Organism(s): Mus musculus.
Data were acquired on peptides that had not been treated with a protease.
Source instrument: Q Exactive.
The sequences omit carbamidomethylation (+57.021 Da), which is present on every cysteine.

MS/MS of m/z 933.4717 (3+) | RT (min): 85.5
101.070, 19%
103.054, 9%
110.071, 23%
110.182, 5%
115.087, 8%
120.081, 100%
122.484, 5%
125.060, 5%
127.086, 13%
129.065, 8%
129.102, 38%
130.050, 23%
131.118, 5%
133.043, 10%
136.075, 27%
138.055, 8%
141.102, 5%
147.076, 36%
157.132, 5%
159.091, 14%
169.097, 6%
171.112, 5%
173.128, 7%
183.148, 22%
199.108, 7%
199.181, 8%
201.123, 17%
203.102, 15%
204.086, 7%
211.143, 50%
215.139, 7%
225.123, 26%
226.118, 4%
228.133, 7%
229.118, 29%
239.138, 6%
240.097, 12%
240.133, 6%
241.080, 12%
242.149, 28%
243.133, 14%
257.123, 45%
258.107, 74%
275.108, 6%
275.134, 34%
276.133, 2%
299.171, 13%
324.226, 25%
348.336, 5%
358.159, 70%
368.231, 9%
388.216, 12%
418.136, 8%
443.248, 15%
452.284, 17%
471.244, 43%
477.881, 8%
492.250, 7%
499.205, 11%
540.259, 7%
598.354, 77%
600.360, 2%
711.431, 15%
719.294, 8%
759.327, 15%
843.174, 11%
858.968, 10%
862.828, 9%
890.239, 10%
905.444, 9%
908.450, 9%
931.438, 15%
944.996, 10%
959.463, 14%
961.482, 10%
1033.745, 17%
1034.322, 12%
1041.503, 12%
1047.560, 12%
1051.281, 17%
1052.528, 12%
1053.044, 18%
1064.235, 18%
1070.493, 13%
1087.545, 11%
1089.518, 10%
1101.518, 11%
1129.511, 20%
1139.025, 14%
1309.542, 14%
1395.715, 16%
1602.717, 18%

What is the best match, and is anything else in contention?
[+42.0106]-SLDIQCEQLSDARWTELLPLIQQ (near certain, 99%)

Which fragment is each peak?
mz,ion
101.070,imm Q
129.065,y(1)-H2O
130.050,b(1)
133.043,imm C(cam)
147.076,y(1)
159.091,imm W
215.139,a(2)
225.123,b(2)-H2O
243.133,b(2)
257.123,y(2)-H2O
258.107,y(2)-NH3
275.134,y(2)
324.226,int LLP
358.159,b(3)
388.216,y(3)
418.136,int QCE
443.248,a(4)
452.284,int PLIQ
471.244,b(4)
598.354,y(5)
711.431,y(6)
759.327,b(6)
1101.518,a(9)
1129.511,b(9)